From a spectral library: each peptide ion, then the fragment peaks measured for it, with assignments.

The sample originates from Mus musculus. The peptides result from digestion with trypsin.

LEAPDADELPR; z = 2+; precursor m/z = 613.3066
(102.055,6.4) "Imm-E"
(110.071,22.5)
(120.081,12.8)
(129.102,44.0)
(130.087,5.3)
(136.076,12.3)
(141.102,9.1)
(147.113,8.3)
(169.134,6.1)
(171.112,4.4)
(175.119,20.0) "y_1+"
(185.092,6.8) "internal PD-CO"
(185.165,9.8)
(197.128,4.3)
(199.107,5.8)
(213.087,16.5) "internal PD"
(215.139,58.0) "a_2+"
(216.097,4.7)
(226.118,8.8)
(233.131,10.4)
(239.114,4.4)
(242.150,4.5)
(243.133,92.7) "b_2+"
(244.132,6.7)
(255.145,5.0) "y_2-NH3+"
(261.125,6.1)
(262.151,10.2)
(272.172,14.2) "y_2+"
(284.125,6.8) "internal APD"
(293.125,5.4)
(301.128,9.4)
(310.150,4.7)
(314.171,14.6) "b_3+"
(335.150,5.2)
(366.177,11.4)
(385.262,12.7)
(399.153,6.4) "internal PDAD"
(447.720,5.6) "y_8-H2O++"
(448.237,7.6)
(456.724,78.4) "y_8++"
(467.225,6.6)
(483.224,5.4)
(484.203,5.6)
(492.243,19.6) "y_9++"
(514.297,26.2) "y_4+"
(579.271,11.0) "b_6-H2O+"
(595.321,9.0)
(605.275,6.8)
(629.327,16.0) "y_5+"
(700.362,41.4) "y_6+"
(701.375,4.8)
(721.331,4.9)
(722.333,5.9)
(726.341,37.9)
(770.331,9.0)
(815.387,44.4) "y_7+"
(847.439,4.9)
(848.448,5.6)
(855.383,33.0)
(869.377,9.6)
(912.441,100.0) "y_8+"
(965.496,4.9)
(983.479,55.4) "y_9+"
(1112.528,11.7) "y_10+"
Estimated probability: 99%

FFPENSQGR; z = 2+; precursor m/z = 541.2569
(101.071,2.8) "Imm-Q"
(102.055,6.4) "Imm-E"
(104.053,3.3)
(110.072,3.3)
(120.081,81.2) "Imm-F"
(128.535,2.0)
(129.102,39.7)
(130.086,4.7)
(132.077,3.2)
(136.076,4.0)
(147.113,7.5)
(153.646,1.9)
(171.194,1.9)
(173.090,1.8)
(175.119,7.5) "y_1+"
(183.148,3.0)
(185.091,2.9)
(187.146,2.4)
(197.165,2.6)
(199.108,11.5) "internal PE-CO"
(201.087,2.9)
(213.005,2.4)
(213.025,2.4)
(218.150,3.3)
(224.175,2.2)
(226.118,3.9)
(227.102,12.2) "internal PE"
(242.185,2.4)
(244.128,2.4)
(261.156,7.3)
(267.149,42.0) "a_2+"
(275.077,2.1)
(295.142,8.4) "b_2+"
(302.171,3.8)
(313.150,4.2)
(332.129,3.2)
(339.241,2.1)
(341.145,5.3) "internal PEN"
(360.198,2.2) "y_3+"
(374.241,2.2)
(385.184,4.7) "y_7-H2O++"
(385.674,6.8) "y_7-NH3++"
(394.188,63.3) "y_7++"
(447.230,5.6) "y_4+"
(467.721,2.4) "y_8++"
(503.283,3.6)
(529.231,2.7)
(561.273,34.0) "y_5+"
(574.318,10.2)
(672.310,2.7) "y_6-H2O+"
(690.315,26.7) "y_6+"
(696.858,2.2)
(705.358,5.3)
(770.373,3.4)
(781.770,2.5)
(787.368,100.0) "y_7+"
(792.385,2.7)
(808.426,3.7)
(852.409,3.7)
(853.428,2.6)
(917.449,3.2)
Estimated probability: 99%

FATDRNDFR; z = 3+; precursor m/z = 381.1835
(101.072,4.2)
(103.054,3.8)
(110.072,5.6)
(112.087,2.9) "Imm-R-NH3"
(115.086,2.7)
(120.081,100.0) "Imm-F"
(129.102,18.1)
(130.086,6.4)
(136.076,8.6)
(143.118,7.9)
(144.081,65.7)
(147.113,10.1)
(158.092,4.8) "y_1-NH3+"
(170.060,3.4)
(171.092,9.3)
(173.128,21.4)
(175.119,20.7) "y_1+"
(182.060,7.0)
(185.165,29.5)
(187.144,3.8)
(191.117,13.6) "a_2+"
(199.087,3.6)
(199.180,3.5)
(200.139,2.8)
(201.123,5.7)
(209.100,5.2)
(213.160,6.5)
(219.113,2.7) "b_2+"
(258.147,2.5)
(275.171,2.9)
(278.077,2.4)
(280.651,3.3)
(292.117,3.4)
(295.103,2.7)
(305.159,2.7) "y_2-NH3+"
(306.160,4.7)
(310.116,2.5)
(322.187,52.5) "y_2+"
(354.182,5.7) "y_5++"
(375.205,5.0)
(386.178,4.9) "internal DRN"
(422.238,3.8)
(434.217,6.5)
(462.219,15.4) "y_7++"
(488.733,4.6) "y_8-H2O++"
(489.228,2.5) "y_8-NH3++"
(497.738,21.3) "y_8++"
(532.287,5.6)
(533.272,9.3)
(547.320,11.1)
(548.322,22.1)
(550.297,8.6)
(560.295,6.4)
(562.277,11.2)
(568.379,2.6)
(600.255,3.6)
(602.252,14.8)
(617.282,37.0)
(619.279,2.5)
(649.365,7.0)
(655.277,2.9)
(661.408,4.8)
(665.433,3.1)
(673.289,17.9)
Estimated probability: 99%